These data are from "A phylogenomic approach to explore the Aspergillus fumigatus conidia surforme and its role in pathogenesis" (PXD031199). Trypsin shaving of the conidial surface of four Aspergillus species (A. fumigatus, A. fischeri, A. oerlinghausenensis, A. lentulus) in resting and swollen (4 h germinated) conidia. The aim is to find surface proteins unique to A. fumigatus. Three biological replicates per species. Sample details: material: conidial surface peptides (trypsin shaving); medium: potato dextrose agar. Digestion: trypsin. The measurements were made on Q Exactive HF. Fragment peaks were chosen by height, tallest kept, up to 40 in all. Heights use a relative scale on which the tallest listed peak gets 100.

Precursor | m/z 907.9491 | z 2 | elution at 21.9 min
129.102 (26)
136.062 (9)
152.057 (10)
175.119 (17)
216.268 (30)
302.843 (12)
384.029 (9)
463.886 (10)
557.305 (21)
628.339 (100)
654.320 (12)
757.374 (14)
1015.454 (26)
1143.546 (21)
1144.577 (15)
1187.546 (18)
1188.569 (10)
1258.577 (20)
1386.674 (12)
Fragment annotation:
mz,ion
628.339,y6
1015.454,y9
1143.546,y10
557.305,b5
1258.577,y11
1187.546,b10
175.119,y1
757.374,y7
654.320,b6-H2O
1386.674,y12
Assignment: KGNEKDKEEEPPASTR, probability 0.90
Elemental formula: C74H123N23O30; Monoisotopic mass: 1813.8806 Da; Error: +1.7 ppm; Explained intensity: 66%; Backbone bonds with an ion: 7 of 15; Observed mass: 1813.884 Da; Residues whose order the peaks leave open: K1-E4, P11-T15